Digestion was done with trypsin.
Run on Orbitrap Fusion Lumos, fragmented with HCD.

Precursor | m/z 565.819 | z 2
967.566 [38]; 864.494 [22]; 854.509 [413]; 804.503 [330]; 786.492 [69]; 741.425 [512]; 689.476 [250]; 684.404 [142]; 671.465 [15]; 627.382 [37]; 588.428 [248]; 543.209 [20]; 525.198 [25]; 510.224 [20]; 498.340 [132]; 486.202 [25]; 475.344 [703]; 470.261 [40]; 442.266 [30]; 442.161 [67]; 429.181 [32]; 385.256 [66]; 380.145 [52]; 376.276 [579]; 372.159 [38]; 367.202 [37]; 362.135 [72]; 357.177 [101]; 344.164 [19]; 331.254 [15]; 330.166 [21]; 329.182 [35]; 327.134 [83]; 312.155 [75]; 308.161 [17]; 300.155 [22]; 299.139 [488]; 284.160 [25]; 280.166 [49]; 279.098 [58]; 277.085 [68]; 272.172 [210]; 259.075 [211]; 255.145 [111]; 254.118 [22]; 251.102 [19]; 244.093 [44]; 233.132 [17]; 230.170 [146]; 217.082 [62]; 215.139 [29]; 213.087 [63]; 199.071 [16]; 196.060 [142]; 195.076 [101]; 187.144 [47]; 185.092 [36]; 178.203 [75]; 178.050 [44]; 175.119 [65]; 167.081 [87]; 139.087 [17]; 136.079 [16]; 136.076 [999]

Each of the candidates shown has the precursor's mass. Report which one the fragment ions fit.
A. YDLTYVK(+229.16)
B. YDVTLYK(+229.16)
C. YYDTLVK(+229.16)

Which one? C, YYDTLVK(+229.16). b and y ions matched in the spectrum: 4 for A, 3 for B and 9 for C.

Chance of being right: 99%
Matched peaks:
376.276: y1 +K(+229.16)
475.344: y2 +V
588.428: y3 +L
689.476: y4 +T
804.503: y5 +D
967.566: y6 +Y
327.134: b2 +YY
442.161: b3 +D
543.209: b4 +T
671.465: y4-18
786.492: y5-18
525.198: b4-18
299.139: a2
187.144: int. TL-28
199.071: int. DT-18
215.139: int. TL
217.082: int. DT
251.102: int. YD-28
279.098: int. YD
312.155: int. DTL-18
330.166: int. DTL
362.135: int. YDT-18
380.145: int. YDT
136.076: imm Y
230.170: whole tag